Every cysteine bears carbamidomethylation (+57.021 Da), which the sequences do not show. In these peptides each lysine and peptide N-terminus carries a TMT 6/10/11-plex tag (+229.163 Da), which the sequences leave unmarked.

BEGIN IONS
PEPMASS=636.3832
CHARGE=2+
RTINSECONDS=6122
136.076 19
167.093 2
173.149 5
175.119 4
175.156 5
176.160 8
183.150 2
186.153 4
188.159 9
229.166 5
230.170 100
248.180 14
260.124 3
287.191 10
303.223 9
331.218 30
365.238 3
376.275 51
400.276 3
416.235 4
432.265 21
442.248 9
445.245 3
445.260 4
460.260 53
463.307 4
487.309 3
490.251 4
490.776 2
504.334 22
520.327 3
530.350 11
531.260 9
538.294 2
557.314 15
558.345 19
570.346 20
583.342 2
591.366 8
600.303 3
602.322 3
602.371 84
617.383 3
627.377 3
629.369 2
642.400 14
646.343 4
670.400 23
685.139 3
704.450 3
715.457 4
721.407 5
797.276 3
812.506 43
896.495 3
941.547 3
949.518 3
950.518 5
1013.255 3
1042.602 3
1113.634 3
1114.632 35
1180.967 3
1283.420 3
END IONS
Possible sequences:
1) TEPLPEK [favoured]
Precursor neutral mass: 1270.752 Da
Ion assignments: y1 +K 376.275, y3 +PE 602.371, y4 +L 715.457, y5 +P 812.506, y6 +E 941.547, b1 +T 331.218, b2 +E 460.260, b3 +P 557.314, b4 +L 670.400, b6 +PE 896.495, y2-H2O 487.309, b2-H2O 442.248, a1 303.223, a2 432.265, a4 642.400, p-H2O²⁺ 627.377, cleaved tag 230.170

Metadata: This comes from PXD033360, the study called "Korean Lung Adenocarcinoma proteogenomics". The biological material was derived from Homo sapiens. The sample: material: lung tissue; clinical group: never-smoker lung adenocarcinoma without EGFR or ALK alteration; extract: tryptic peptides, high-pH reversed-phase fraction, global proteome; fraction: 6. Enzyme used for proteolysis: trypsin. Recorded with HCD fragmentation (instrument: Q Exactive).